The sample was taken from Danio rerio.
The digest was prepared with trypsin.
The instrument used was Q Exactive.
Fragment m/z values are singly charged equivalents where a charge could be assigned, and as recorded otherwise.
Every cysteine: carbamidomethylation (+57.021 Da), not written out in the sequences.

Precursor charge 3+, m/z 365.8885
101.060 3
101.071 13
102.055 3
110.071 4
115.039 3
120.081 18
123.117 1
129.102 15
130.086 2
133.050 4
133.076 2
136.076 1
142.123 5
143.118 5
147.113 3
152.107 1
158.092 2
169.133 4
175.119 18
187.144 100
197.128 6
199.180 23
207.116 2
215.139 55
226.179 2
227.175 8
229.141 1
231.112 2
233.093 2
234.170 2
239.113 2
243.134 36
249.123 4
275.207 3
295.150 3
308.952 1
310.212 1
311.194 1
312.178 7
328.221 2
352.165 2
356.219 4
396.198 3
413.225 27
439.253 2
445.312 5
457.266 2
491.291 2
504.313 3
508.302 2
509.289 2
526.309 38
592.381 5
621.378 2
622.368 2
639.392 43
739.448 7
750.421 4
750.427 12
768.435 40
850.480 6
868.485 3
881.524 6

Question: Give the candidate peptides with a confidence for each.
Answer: TLIEILTHR [99%]

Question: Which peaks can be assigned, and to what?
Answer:
| m/z | ion |
|---|---|
| 175.119 | y1 |
| 312.178 | y2 |
| 413.225 | y3 |
| 207.116 | y3(2+) |
| 526.309 | y4 |
| 639.392 | y5 |
| 768.435 | y6 |
| 881.524 | y7 |
| 215.139 | b2 |
| 328.221 | b3 |
| 457.266 | b4 |
| 158.092 | y1-17 |
| 295.150 | y2-17 |
| 396.198 | y3-17 |
| 508.302 | y4-18 |
| 621.378 | y5-18 |
| 622.368 | y5-17 |
| 311.194 | y5-18(2+) |
| 750.427 | y6-18 |
| 197.128 | b2-18 |
| 310.212 | b3-18 |
| 439.253 | b4-18 |
| 187.144 | a2 |
| 199.180 | internal LI-28 |
| 227.175 | internal LI |
| 239.113 | internal TH |
| 243.134 | internal IE |
| 356.219 | internal LIE |
| 102.055 | imm(E) |
| 110.071 | imm(H) |

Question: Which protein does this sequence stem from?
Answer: Annexin (anxa3a, A0A8M1N272), residues 57 to 65.